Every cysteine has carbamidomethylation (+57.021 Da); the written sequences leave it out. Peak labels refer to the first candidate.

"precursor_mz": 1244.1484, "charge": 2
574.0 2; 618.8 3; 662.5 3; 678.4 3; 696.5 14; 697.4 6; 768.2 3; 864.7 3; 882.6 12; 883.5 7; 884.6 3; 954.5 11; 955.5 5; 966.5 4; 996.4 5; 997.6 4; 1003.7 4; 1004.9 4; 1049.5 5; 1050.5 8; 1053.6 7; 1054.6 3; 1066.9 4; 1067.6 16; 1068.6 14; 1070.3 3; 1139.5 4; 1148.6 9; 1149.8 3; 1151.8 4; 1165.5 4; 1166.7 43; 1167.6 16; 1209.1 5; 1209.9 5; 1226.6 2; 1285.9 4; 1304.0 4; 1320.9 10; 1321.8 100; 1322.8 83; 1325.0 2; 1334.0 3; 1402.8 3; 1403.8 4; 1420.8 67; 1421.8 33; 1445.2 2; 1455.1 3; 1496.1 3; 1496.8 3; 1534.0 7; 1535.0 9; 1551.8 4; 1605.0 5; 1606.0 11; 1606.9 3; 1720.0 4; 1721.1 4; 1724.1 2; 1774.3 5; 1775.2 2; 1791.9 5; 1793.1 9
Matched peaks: 1321.8 is y11; 1322.8 is y11 isotope; 1420.8 is y12; 1166.7 is b11; 1421.8 is y12 isotope; 1067.6 is b10; 1167.6 is b11 isotope; 696.5 is y6; 1068.6 is b10 isotope; 882.6 is y7; 954.5 is b9; 1606.0 is b15; 1148.6 is b11-H2O; 1050.5 is b10-NH3; 1534.0 is y13; 697.4 is y6 isotope; 955.5 is b9 isotope; 1605.0 is y14; 1791.9 is b16; 1049.5 is b10-H2O; 1720.0 is y15; 1403.8 is y12-NH3; 1721.1 is y15 isotope; 678.4 is y6-H2O; 1402.8 is y12-H2O; 1606.9 is b15 isotope
Top hit: AGYAIEYDAIVPTQLWPTLETK[+8.0142]
Match confidence: strong
Modified residues: a heavy SILAC label on K22
Intensity explained: 76%
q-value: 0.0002
From protein: tRNA uridine 5-carboxymethylaminomethyl modification enzyme MnmG (mnmG, A6QKK1)
Residues: 336-357

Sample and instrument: The sample material stems from Staphylococcus aureus subsp. aureus str. Newman. Conditions of this sample: strain: Newman; material: cells; medium: chemically defined medium without methionine; treatment: methionine addition after methionine deprivation; dose: 10 mM methionine. The enzyme used for digestion was trypsin. Fragment m/z values are accurate only to about 0.5.